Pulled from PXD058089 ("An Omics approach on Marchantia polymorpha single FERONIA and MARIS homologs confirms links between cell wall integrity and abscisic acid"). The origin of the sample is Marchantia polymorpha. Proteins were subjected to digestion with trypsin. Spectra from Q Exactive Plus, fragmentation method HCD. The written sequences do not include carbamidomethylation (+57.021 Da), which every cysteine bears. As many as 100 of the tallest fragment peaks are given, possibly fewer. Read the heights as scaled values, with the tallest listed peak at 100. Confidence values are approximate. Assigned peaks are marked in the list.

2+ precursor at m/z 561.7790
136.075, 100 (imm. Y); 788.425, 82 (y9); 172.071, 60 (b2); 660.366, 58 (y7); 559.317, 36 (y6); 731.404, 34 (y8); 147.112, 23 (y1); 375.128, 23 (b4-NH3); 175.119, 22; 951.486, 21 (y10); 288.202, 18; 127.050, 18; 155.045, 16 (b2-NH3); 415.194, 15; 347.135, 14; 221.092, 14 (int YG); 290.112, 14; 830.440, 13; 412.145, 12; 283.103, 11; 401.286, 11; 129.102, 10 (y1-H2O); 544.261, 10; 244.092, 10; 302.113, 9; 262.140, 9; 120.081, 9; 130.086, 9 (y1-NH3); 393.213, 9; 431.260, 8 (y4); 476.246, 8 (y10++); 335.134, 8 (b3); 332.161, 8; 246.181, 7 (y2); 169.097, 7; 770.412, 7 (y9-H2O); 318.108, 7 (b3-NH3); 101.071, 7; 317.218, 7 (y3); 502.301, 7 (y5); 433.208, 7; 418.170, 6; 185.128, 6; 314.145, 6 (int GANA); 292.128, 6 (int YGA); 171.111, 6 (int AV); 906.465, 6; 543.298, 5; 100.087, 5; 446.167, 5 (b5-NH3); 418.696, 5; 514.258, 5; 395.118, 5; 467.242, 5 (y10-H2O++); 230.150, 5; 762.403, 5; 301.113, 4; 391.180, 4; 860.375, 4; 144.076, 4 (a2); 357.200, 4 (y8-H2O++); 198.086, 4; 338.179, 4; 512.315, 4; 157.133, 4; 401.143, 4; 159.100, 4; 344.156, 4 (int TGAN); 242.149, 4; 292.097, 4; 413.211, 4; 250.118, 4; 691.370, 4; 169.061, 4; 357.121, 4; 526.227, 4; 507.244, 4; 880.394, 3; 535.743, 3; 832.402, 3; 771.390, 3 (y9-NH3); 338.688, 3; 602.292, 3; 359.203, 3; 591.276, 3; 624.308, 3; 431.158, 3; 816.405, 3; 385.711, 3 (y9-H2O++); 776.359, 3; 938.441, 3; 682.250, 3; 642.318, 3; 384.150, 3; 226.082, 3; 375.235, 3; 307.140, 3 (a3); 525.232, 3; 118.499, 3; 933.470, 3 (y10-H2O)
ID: GNYGATGANAVK
Estimated confidence: firm, 99%
Modifications: none
Formula: C47H75N15O17
Calculated monoisotopic mass: 1121.5465 Da
Error: -2.7 ppm
Matched intensity: 59%
Cleavages seen: 10 of 11
From protein: SAM domain-containing protein (AXG93_115s1890, A0A176W5Z2)
Protein positions: 185-196
Protein's organism: Marchantia polymorpha
Residues the ladder does not order: G1-N2